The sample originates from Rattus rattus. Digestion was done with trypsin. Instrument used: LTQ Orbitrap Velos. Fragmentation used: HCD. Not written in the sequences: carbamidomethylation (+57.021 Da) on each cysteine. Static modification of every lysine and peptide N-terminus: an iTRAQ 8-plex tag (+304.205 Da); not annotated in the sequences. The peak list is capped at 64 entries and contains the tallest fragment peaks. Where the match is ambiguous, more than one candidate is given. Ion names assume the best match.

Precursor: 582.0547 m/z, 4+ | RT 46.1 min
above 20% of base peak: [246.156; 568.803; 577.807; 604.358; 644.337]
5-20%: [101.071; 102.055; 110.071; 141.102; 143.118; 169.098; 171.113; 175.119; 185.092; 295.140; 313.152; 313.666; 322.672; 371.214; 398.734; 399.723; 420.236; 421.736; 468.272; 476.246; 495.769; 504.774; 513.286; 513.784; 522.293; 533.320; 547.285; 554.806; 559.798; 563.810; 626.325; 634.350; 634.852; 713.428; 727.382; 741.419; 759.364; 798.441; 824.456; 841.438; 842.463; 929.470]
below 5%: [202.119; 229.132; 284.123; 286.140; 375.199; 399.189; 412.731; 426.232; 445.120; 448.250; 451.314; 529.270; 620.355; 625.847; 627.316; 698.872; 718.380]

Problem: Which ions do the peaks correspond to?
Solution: 644.337 (y6), 568.803 (b8-H2O^2+), 246.156 (y2), 604.358 (b3), 577.807 (b8^2+), 841.438 (b13^2+), 421.736 (b5^2+), 420.236 (b1), 476.246 (y4), 547.285 (y5), 322.672 (y6^2+), 759.364 (y7), 842.463 (b5), 504.774 (b7-H2O^2+), 741.419 (b4), 175.119 (y1), 513.784 (b7^2+), 313.152 (int PSQ), 533.320 (b2), 727.382 (b11^2+), 143.118 (int GL-CO), 634.852 (b9^2+ iso1), 634.350 (b9^2+), 371.214 (b4^2+), 824.456 (b5-H2O), 141.102 (int PA-CO), 626.325 (y6-H2O), 110.071 (imm. H), 929.470 (y9), 313.666 (y6-H2O^2+), 295.140 (int PSQ-H2O), 169.098 (int PA), 185.092 (int PS), 102.055 (imm. E), 101.071 (imm. Q), 171.113 (int GL), 713.428 (a4), 286.140 (int TPS), 698.872 (b10^2+), 529.270 (y5-H2O), 375.199 (y3), 718.380 (b11-H2O^2+), 627.316 (y6-NH3), 412.731 (b5-H2O^2+), 229.132 (y2-NH3), 284.123 (int DPA), 399.189 (int PATE), 426.232 (int PSQL)

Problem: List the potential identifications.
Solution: DLAHTPSQLEGLDPATEAR 0.99

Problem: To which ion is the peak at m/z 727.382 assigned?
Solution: At m/z 727.382 the ion is b11^2+, which denotes the first 11 residues (DLAHTPSQLEG), charge 2+.

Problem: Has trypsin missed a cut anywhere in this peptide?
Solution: No site was missed.

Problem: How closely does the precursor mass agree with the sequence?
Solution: Calc. m/z 582.0552, error -0.8 ppm.

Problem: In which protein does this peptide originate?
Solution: Cyclin-K (Ccnk, A1L1L5, Rattus norvegicus), residues 30 to 48.